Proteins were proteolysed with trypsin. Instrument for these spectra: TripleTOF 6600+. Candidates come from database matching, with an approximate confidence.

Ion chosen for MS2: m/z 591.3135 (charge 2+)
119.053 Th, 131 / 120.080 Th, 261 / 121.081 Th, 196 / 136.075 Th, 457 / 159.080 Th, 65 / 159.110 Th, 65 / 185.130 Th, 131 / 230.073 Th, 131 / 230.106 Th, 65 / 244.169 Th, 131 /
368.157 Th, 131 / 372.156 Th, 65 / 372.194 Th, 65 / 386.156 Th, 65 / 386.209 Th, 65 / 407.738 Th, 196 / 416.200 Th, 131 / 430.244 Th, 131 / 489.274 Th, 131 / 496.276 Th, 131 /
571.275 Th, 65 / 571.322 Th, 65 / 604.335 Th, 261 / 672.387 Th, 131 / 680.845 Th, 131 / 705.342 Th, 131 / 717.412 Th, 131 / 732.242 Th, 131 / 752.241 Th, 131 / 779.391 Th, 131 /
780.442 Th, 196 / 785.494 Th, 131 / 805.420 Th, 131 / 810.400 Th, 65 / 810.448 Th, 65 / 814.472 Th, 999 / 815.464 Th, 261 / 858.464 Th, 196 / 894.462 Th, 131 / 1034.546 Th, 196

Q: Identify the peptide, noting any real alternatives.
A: FGYPIIADASK
Estimated confidence: firm

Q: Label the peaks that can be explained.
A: 120.080 imm(F) | 136.075 imm(Y) | 185.130 int IA | 368.157 b3 | 407.738 y8 2+ | 489.274 y9 2+ | 604.335 y6 | 717.412 y7 | 814.472 y8 | 1034.546 y10

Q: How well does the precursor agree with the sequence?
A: Theoretical m/z = 591.3137, thus error = -0.3 ppm.